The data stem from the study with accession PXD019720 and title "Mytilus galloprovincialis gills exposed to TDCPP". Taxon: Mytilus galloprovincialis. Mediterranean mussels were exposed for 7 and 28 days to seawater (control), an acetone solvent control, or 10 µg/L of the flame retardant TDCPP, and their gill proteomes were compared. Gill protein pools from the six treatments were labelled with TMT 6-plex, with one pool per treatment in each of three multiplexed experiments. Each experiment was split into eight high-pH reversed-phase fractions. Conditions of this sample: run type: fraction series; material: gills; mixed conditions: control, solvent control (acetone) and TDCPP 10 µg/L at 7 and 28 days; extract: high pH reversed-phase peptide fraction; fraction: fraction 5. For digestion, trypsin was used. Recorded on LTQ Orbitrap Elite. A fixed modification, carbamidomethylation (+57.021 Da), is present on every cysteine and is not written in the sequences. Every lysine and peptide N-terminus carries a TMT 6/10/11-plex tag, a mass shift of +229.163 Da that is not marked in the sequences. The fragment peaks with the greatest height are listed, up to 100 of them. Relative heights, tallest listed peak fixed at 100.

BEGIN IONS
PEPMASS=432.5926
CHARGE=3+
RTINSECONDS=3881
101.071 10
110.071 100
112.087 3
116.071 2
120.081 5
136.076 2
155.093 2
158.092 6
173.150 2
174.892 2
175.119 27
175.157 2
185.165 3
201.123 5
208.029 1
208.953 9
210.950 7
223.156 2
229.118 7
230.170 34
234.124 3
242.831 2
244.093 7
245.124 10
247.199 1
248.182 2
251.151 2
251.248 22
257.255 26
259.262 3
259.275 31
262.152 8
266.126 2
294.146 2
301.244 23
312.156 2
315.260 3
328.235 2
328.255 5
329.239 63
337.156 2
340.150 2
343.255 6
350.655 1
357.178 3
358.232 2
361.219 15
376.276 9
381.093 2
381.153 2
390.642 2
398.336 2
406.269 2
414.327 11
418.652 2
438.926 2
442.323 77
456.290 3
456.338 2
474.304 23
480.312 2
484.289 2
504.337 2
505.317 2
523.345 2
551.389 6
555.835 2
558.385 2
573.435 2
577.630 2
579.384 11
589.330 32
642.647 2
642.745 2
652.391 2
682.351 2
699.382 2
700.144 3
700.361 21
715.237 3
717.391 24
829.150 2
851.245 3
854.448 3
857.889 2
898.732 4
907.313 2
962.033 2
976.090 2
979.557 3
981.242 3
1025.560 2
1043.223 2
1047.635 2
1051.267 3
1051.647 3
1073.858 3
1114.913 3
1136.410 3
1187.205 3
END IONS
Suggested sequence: VLHQDIVSR
Chance of being right: 99%
Lower-ranked matches: -
Modifications: only the fixed ones | Calculated monoisotopic mass: 1294.7560 Da | Matched intensity: 68% | Taxon: Mytilus galloprovincialis | Measured neutral mass: 1294.756 Da
Ions assigned: [(175.119, "y1"), (262.152, "y2"), (361.219, "y3"), (474.304, "y4"), (589.330, "y5"), (717.391, "y6"), (854.448, "y7"), (329.239, "b1"), (442.323, "b2"), (579.384, "b3"), (158.092, "y1-NH3"), (245.124, "y2-NH3"), (456.290, "y4-H2O"), (699.382, "y6-H2O"), (700.361, "y6-NH3"), (301.244, "a1"), (414.327, "a2"), (551.389, "a3"), (201.123, "int. DI-CO"), (223.156, "int. LH-CO"), (229.118, "int. DI"), (244.093, "int. QD"), (251.151, "int. LH"), (266.126, "int. HQ"), (357.178, "int. QDI"), (381.153, "int. HQD"), (101.071, "imm. Q"), (110.071, "imm. H"), (112.087, "imm. R-NH3"), (230.170, "intact tag")]